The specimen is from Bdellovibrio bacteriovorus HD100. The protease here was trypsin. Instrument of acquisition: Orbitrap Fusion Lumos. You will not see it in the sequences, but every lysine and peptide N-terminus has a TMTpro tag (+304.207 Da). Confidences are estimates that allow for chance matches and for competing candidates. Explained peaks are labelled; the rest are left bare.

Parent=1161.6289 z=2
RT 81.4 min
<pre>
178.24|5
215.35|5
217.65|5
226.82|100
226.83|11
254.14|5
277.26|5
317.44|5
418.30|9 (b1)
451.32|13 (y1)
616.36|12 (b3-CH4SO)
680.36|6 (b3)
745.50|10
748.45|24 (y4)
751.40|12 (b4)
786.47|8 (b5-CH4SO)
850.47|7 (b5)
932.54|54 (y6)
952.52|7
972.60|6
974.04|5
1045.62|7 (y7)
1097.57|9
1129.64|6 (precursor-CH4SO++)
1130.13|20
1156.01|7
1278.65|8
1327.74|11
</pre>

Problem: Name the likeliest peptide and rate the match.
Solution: LM(+15.99)DAVTYYLPSPAEK
Posterior probability: 0.99

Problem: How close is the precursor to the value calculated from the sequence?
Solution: From the calculated m/z, 1161.6310, an error of -1.8 ppm follows.

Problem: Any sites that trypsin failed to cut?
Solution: Zero.

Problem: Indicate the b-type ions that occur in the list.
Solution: b1, b3, b4 and b5.